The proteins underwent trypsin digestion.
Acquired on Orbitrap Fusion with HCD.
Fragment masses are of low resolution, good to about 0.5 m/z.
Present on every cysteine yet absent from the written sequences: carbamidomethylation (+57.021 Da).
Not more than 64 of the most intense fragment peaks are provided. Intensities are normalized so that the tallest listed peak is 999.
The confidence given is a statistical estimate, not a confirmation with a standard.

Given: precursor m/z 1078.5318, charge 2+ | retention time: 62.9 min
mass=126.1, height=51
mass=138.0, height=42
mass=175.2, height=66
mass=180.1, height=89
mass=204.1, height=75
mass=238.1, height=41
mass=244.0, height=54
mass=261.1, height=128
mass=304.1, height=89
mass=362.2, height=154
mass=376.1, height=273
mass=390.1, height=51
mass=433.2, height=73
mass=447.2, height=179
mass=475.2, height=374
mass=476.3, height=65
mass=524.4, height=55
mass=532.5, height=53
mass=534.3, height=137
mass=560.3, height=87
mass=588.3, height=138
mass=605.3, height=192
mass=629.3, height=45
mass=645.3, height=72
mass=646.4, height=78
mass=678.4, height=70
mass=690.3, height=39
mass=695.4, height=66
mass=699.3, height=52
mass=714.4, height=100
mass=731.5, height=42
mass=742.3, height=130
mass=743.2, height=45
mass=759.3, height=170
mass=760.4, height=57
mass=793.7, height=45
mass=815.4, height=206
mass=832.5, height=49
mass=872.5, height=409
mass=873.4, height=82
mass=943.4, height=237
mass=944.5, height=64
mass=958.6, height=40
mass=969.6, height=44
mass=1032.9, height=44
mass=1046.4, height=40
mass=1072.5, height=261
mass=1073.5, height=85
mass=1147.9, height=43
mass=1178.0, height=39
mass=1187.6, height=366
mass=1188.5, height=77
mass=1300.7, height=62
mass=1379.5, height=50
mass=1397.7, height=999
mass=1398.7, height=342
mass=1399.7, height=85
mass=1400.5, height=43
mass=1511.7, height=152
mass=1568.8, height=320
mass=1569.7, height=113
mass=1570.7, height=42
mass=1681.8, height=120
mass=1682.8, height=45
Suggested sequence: IM[+15.9949]DVLGNPIDEAGPIATEER, 0.99
Chemical formula: C91H150N24O34S; Mass error: +1.1 ppm; Cleavages seen: 17 of 19; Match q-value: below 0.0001; Observed mass: 2155.049 Da; Residues the ladder does not order: I1-M2, P14-I15
Peaks accounted for: 175.2 y1, 244.0 b2-NH3, 261.1 b2, 304.1 y2, 376.1 b3, 433.2 y3, 447.2 a4, 475.2 b4, 476.3 b4 isotope, 534.3 y4, 560.3 a5, 588.3 b5, 605.3 y5, 645.3 b6, 690.3 y13-H2O^2+, 699.3 y13^2+, 731.5 a7, 742.3 b7-NH3, 743.2 b7-NH3 isotope, 759.3 b7, 760.4 b7 isotope, 815.4 y7, 832.5 y16-H2O^2+, 872.5 y8, 873.4 y8 isotope, 943.4 y9, 944.5 y9 isotope, 969.6 b9, 1072.5 y10, 1073.5 y10 isotope, 1187.6 y11, 1188.5 y11 isotope, 1300.7 y12, 1397.7 y13, 1398.7 y13 isotope, 1511.7 y14, 1568.8 y15, 1569.7 y15 isotope, 1681.8 y16, 1682.8 y16 isotope